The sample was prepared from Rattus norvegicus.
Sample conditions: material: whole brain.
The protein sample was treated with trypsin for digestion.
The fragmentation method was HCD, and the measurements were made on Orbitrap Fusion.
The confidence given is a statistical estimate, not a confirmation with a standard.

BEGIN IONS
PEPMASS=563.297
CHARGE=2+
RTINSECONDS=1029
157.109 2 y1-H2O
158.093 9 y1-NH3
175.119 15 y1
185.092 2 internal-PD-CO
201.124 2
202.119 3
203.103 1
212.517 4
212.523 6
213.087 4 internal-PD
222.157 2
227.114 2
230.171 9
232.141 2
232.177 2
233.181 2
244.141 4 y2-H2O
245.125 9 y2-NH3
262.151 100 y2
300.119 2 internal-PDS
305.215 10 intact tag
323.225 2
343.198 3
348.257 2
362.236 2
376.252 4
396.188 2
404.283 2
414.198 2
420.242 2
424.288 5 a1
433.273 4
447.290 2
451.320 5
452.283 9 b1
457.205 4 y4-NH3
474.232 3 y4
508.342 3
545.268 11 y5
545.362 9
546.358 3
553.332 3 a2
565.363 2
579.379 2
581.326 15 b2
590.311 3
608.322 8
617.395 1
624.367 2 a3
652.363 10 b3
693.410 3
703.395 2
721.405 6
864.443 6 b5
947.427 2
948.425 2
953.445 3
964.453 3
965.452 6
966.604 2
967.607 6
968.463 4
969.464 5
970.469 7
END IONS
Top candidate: (tmtpro)-FEAPDSR (90%)
Modifications: a TMTpro tag on the N-terminus
Formula: C43[13C]7H77N11[15N]2O16
Theoretical neutral mass: 1124.5787 Da
Share of listed intensity explained: 60%
Bonds covered: 5 of 6
Protein: Protein KTI12 homolog (Kti12, Q5I0L7)
Residues: 212-218
Organism: Rattus norvegicus
Order not fixed by the main ion series: P4-D5